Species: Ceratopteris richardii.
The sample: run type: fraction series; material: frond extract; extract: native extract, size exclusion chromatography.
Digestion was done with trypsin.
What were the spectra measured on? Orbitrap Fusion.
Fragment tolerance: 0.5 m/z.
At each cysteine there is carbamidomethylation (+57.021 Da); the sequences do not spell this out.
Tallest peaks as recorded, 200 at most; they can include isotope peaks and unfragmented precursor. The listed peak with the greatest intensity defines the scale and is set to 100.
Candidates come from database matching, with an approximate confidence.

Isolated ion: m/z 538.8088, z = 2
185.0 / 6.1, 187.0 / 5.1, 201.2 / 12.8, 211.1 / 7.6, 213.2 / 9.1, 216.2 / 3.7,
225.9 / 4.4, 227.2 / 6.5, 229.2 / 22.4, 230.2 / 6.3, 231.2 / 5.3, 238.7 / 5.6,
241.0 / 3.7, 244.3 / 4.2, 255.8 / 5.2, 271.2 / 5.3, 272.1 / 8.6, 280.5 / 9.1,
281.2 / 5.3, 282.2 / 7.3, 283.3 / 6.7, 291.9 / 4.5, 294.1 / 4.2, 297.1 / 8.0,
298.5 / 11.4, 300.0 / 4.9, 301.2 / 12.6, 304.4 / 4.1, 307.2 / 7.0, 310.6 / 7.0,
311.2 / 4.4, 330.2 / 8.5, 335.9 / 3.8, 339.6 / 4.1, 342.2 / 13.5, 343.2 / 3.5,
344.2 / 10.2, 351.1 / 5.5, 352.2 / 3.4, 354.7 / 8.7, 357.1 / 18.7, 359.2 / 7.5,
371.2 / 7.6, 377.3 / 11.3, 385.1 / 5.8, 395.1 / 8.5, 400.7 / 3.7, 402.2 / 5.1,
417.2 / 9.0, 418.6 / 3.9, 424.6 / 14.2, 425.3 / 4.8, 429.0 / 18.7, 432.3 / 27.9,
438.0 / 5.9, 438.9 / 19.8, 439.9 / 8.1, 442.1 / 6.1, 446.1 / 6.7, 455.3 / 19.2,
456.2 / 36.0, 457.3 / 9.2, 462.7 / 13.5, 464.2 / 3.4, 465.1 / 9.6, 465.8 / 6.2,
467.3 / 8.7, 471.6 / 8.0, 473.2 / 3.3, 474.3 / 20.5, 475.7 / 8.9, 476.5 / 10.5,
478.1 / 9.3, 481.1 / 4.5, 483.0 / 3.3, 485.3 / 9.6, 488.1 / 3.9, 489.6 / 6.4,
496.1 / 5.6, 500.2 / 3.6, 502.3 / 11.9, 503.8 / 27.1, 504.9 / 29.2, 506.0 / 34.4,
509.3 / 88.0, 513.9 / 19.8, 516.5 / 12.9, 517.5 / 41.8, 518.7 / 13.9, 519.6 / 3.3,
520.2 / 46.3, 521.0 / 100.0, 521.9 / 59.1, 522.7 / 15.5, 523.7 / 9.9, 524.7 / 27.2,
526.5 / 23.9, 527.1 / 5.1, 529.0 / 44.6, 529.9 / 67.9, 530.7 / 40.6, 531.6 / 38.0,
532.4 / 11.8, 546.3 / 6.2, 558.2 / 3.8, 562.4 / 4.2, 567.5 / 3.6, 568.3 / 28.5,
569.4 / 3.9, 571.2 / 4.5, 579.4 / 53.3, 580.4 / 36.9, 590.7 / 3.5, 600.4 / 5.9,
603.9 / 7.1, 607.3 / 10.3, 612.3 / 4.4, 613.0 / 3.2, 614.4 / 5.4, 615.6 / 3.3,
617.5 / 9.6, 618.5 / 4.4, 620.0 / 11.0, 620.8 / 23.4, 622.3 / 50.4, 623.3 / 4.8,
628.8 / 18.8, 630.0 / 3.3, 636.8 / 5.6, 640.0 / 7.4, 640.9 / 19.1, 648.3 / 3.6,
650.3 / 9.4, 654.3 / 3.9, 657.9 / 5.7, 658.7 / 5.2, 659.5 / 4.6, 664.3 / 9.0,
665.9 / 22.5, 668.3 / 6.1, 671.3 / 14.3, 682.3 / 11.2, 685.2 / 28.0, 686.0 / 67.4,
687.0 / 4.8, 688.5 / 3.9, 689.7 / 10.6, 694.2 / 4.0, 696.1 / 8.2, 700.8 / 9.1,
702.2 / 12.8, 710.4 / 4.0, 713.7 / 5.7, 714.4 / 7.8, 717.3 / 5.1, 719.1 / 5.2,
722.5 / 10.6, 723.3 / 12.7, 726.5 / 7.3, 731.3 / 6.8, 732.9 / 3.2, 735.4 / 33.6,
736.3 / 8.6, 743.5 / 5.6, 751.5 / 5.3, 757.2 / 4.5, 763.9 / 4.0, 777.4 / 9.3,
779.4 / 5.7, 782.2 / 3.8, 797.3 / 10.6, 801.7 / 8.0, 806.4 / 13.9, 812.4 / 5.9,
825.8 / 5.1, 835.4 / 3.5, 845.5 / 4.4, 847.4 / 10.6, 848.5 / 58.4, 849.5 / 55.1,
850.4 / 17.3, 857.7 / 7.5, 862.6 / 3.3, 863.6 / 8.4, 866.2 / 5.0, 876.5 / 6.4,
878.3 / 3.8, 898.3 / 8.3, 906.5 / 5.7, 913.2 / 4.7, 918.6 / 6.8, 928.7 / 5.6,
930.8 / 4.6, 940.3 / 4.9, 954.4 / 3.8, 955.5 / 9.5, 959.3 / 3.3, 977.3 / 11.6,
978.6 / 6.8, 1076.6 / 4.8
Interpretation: VELLINYGR
Certainty: 99%
Alternatives: none in contention
Modified residues: none
Chemical formula: C49H81N13O14
Calculated mass: 1075.6026 Da
Precursor error: +0.4 ppm
Explained intensity: 18%
Cleavages seen: 6 of 8
Protein match: ATP citrate synthase (KP509_07G079400, A0A8T2UBI5)
Fragment ions:
a2 201.2
b2-H2O 211.1
b2 229.2
b3 342.2
y3 395.1
b4 455.3
y4 509.3
parent-H2O++ 529.9
b5 568.3
b5 isotope 569.4
y5 622.3
y5 isotope 623.3
b6 682.3
y6 735.4
y6 isotope 736.3
b7 845.5
y7 848.5